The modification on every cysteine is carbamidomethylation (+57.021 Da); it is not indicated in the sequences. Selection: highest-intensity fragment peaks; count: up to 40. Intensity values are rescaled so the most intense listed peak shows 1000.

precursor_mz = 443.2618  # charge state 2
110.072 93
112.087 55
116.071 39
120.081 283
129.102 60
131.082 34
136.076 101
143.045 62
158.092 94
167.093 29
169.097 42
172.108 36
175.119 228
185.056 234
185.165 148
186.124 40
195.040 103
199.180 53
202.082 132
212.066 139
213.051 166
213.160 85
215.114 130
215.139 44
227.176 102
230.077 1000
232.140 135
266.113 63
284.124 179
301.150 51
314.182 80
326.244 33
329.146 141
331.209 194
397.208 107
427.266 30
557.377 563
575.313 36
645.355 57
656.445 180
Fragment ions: 112.09: Imm-R-NH3, 158.09: y1-NH3+, 175.12: y1+, 185.17: int VI-CO, 199.18: int IL-CO, 202.08: a2+, 212.07: b2-H2O+, 213.05: b2-NH3+, 213.16: int VI, 215.11: y2-NH3+, 227.18: int IL, 230.08: b2+, 232.14: y2+, 301.15: a3+, 314.18: y3-NH3+, 326.24: int VIL, 329.15: b3+, 331.21: y3+, 427.27: y4-NH3+, 557.38: y5+, 656.45: y6+
Rank 1: DNVILVGR (confidence 99%)
PTMs: none | Monoisotopic mass: 884.5080 Da | Precursor mass error: +1.2 ppm | Matched intensity: 69% | Cleavages seen: 5 of 7 | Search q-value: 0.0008

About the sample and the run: Sample: Synechococcus elongatus PCC 7942 = FACHB-805. The sample: strain: PCC 7942; material: isolated thylakoid membranes; genotype: wild type; medium: BG11; treatment: growth light (40 µmol photons m-2 s-1); time: 14 days. Digestion: trypsin. Data were collected on Q Exactive.